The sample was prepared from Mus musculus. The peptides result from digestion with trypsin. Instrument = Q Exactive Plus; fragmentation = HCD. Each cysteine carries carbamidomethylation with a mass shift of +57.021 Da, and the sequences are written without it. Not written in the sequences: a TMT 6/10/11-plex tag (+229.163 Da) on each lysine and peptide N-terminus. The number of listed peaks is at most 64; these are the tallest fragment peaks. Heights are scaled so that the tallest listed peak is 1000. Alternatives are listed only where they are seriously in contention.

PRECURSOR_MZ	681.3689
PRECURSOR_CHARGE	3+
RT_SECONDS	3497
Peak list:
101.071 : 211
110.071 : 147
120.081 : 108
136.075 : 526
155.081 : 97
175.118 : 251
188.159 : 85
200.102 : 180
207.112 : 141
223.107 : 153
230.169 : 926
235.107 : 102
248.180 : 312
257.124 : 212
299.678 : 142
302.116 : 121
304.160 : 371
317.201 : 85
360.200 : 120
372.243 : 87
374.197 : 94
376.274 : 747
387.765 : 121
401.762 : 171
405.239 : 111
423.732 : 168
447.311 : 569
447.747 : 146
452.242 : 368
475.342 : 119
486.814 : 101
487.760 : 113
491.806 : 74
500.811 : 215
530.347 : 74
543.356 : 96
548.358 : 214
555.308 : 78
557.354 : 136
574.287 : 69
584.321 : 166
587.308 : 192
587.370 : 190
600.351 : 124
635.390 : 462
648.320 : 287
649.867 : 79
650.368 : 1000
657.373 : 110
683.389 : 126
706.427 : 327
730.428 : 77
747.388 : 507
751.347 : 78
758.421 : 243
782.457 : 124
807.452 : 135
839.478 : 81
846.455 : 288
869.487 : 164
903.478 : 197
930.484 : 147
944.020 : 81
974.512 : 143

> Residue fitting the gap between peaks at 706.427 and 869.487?
The distance between the peaks is 163.060, which fits the residue mass of tyrosine (Y), 163.063.

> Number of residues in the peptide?
It contains 16 residues.

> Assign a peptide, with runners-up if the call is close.
M(ox)VGDVVGAQAYASTAK (99%)

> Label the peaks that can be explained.
230.17 -> cleaved tag | 376.27 -> y1 | 447.31 -> y2 | 136.08 -> Y immonium | 747.39 -> b5 | 635.39 -> y4 | 706.43 -> y5 | 846.46 -> b6 | 648.32 -> b4 | 548.36 -> y3 | 257.12 -> internal GAQ | 101.07 -> Q immonium | 903.48 -> b7 | 584.32 -> b4-CH4SO | 869.49 -> y6 | 974.51 -> b8 | 683.39 -> b5-CH4SO | 782.46 -> b6-CH4SO | 839.48 -> b7-CH4SO | 530.35 -> y3-H2O